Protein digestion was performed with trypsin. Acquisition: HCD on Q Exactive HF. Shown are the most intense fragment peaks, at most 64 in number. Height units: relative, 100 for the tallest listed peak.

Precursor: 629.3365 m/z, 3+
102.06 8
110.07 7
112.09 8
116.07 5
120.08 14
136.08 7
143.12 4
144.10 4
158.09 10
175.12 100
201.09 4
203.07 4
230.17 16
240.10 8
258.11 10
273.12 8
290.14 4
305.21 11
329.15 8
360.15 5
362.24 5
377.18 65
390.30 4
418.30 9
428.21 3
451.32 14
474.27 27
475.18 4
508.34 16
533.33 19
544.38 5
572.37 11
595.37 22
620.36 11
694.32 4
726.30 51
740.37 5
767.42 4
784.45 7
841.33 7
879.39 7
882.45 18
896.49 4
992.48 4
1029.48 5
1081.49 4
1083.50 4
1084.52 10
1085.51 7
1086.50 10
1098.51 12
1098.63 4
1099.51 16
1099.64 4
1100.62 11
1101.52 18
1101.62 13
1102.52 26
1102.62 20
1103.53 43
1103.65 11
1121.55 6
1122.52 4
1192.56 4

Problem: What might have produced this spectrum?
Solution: [Acetyl]-ASGAVADHQIEAVSGK[TMTpro]
Confidence in the match: firm
Alternatives: none found

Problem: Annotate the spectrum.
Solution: 451.32 (y(1)) | 508.34 (y(2)) | 595.37 (y(3)) | 201.09 (b(2)) | 258.11 (b(3)) | 329.15 (b(4)) | 428.21 (b(5)) | 879.39 (b(9)) | 992.48 (b(10)) | 1192.56 (b(12)) | 240.10 (b(3)-H2O) | 102.06 (immonium E) | 110.07 (immonium H) | 305.21 (cleaved tag)
Looks chimeric with: [TMTpro]-LDSFDSDR, 2+, precursor 629.82. Ions: 175.12 (y(1)) | 290.14 (y(2)) | 377.18 (y(3)) | 533.33 (b(2)) | 620.36 (b(3)) | 726.30 (y(6)) | 767.42 (b(4)) | 841.33 (y(7)) | 882.45 (b(5))